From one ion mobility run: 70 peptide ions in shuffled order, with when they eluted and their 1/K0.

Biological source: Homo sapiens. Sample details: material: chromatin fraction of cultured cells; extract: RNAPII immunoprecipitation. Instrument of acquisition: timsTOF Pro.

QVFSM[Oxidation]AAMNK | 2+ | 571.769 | 14.9 min | 0.871
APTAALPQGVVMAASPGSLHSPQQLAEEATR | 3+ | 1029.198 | 32.0 min | 1.169
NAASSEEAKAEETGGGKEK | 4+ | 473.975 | 7.5 min | 0.786
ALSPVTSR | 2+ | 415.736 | 11.1 min | 0.751
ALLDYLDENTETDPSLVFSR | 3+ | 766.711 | 41.2 min | 0.991
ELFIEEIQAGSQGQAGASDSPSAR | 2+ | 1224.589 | 31.1 min | 1.227
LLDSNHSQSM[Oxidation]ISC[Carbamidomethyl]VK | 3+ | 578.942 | 13.4 min | 0.795
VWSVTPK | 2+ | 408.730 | 17.0 min | 0.746
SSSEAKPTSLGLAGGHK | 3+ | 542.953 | 10.4 min | 0.825
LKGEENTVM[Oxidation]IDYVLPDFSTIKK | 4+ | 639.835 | 31.7 min | 0.885
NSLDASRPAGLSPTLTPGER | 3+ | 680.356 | 20.9 min | 0.846
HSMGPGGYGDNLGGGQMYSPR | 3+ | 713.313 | 19.7 min | 0.857
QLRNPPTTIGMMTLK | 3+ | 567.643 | 25.1 min | 0.829
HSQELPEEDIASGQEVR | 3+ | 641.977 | 17.4 min | 0.888
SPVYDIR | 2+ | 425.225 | 16.4 min | 0.815
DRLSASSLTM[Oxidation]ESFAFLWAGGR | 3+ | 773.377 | 42.2 min | 0.883
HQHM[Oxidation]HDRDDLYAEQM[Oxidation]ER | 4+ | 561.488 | 7.7 min | 0.796
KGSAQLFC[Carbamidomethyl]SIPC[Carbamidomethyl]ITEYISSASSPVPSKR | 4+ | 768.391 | 36.9 min | 0.966
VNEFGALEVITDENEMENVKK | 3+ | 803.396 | 33.0 min | 0.964
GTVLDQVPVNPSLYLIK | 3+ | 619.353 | 40.1 min | 0.808
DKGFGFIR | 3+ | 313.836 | 21.8 min | 0.687
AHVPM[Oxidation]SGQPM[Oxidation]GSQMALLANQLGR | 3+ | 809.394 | 26.6 min | 0.929
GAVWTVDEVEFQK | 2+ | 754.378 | 30.1 min | 0.992
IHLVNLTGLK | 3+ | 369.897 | 25.4 min | 0.742
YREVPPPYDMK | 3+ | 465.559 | 16.2 min | 0.734
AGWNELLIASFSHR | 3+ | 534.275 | 37.2 min | 0.798
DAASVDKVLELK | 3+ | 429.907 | 25.1 min | 0.745
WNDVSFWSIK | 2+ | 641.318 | 35.3 min | 0.903
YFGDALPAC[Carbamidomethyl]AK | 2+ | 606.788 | 22.0 min | 0.901
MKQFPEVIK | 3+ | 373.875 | 18.4 min | 0.731
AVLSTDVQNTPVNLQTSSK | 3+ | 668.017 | 23.5 min | 0.839
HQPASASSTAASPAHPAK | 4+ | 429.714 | 5.2 min | 0.759
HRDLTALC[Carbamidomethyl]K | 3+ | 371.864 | 9.6 min | 0.713
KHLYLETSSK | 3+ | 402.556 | 7.6 min | 0.748
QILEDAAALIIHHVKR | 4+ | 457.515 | 32.9 min | 0.760
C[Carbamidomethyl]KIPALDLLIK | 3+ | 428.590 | 33.9 min | 0.759
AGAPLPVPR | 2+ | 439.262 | 18.6 min | 0.755
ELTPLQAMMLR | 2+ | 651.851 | 37.3 min | 0.925
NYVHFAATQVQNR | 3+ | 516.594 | 17.0 min | 0.807
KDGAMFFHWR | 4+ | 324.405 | 24.3 min | 0.684
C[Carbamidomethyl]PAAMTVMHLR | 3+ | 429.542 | 20.9 min | 0.775
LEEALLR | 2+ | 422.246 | 22.7 min | 0.792
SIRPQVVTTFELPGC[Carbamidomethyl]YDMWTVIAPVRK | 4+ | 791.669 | 40.7 min | 0.957
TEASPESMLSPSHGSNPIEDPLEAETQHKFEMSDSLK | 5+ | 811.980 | 29.9 min | 0.999
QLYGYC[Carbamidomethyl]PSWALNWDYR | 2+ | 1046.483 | 38.8 min | 1.152
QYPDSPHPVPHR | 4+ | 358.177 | 9.3 min | 0.707
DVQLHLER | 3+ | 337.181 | 16.8 min | 0.686
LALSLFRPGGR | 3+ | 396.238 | 27.6 min | 0.753
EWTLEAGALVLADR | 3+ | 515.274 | 39.2 min | 0.832
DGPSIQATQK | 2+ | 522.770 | 10.1 min | 0.824
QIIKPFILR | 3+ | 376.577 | 26.4 min | 0.763
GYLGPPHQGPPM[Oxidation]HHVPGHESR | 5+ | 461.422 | 9.9 min | 0.797
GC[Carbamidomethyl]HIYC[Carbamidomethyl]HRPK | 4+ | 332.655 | 5.2 min | 0.650
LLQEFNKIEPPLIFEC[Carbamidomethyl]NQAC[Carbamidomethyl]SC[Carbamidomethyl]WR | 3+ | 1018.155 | 38.3 min | 1.016
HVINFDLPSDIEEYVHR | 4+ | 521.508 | 34.8 min | 0.811
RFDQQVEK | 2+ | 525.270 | 7.8 min | 0.829
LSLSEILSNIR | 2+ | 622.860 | 42.5 min | 0.885
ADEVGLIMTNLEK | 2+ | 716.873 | 34.2 min | 1.008
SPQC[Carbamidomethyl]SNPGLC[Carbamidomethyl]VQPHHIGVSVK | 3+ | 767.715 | 17.5 min | 0.902
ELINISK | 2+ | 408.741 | 18.8 min | 0.750
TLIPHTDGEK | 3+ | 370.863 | 12.0 min | 0.718
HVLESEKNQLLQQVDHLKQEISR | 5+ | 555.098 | 31.1 min | 0.835
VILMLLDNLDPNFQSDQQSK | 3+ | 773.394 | 42.6 min | 0.900
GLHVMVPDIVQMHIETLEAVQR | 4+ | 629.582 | 38.0 min | 0.863
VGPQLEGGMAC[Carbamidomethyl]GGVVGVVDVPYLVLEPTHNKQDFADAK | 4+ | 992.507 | 40.1 min | 1.096
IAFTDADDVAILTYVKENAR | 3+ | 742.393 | 38.4 min | 0.985
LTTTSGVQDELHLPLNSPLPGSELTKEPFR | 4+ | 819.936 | 34.5 min | 0.948
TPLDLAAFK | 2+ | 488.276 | 29.6 min | 0.810
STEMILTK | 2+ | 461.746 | 16.5 min | 0.769
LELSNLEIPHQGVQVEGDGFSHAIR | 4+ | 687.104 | 30.0 min | 0.930